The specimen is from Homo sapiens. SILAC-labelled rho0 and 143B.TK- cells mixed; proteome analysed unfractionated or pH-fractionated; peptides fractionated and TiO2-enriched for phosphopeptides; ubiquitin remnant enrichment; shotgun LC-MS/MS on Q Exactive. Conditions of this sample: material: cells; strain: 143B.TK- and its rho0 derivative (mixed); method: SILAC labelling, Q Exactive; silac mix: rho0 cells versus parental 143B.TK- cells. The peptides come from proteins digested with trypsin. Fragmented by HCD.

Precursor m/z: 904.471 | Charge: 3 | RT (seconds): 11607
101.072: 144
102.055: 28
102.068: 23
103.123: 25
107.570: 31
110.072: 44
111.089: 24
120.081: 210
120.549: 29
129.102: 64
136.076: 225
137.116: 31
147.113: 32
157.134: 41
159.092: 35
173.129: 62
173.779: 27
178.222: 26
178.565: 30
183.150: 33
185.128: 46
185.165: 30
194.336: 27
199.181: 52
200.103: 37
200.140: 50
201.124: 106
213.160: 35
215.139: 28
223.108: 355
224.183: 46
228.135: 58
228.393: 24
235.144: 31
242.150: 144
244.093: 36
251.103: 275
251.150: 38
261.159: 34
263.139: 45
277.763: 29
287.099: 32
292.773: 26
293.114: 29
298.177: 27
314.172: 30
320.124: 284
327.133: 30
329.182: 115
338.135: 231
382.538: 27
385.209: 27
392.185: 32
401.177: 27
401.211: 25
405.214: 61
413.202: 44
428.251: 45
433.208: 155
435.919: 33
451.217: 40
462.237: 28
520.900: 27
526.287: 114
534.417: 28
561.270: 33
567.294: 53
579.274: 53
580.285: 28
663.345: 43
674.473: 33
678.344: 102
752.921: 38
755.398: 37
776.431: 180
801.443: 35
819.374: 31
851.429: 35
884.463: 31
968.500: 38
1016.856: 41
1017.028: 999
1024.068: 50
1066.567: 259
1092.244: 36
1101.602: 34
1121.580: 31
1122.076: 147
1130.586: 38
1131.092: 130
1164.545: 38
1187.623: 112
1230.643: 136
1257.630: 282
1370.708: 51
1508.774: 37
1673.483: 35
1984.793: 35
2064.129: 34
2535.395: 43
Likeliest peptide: SYSLQVPSDILHLPVELHDFSWK at M+1 - high, 90%
Modified residues: none; Theoretical neutral mass: 2709.3803 Da; Bond coverage: 11 of 22; Protein match: CUB domain-containing protein 1 (CDCP1, Q9H5V8); Location: 427-449; Protein's organism: Homo sapiens
Assignments: 147.113 -> y1, 567.294 -> y4, 819.374 -> y6, 1257.630 -> y10, 1370.708 -> y11, 968.500 -> y16++, 1017.028 -> y17++, 1066.567 -> y18++, 1130.586 -> y19++, 1230.643 -> y21++, 251.103 -> b2, 338.135 -> b3, 451.217 -> b4, 579.274 -> b5, 678.344 -> b6, 129.102 -> y1-H2O, 1121.580 -> y19-H2O++, 1122.076 -> y19-NH3++, 320.124 -> b3-H2O, 433.208 -> b4-H2O, 561.270 -> b5-H2O, 223.108 -> a2, 173.129 -> int(SL-CO), 200.140 -> int(QV-CO), 201.124 -> int(SL), 228.135 -> int(QV), 242.150 -> int(LQ), 251.150 -> int(LH), 329.182 -> int(SLQ), 413.202 -> int(PSDI), 428.251 -> int(SLQV), 526.287 -> int(PSDIL), 663.345 -> int(PSDILH), 101.072 -> immonium Q, 102.055 -> immonium E, 110.072 -> immonium H, 120.081 -> immonium F, 136.076 -> immonium Y, 159.092 -> immonium W, 1131.092 -> y19++ iso1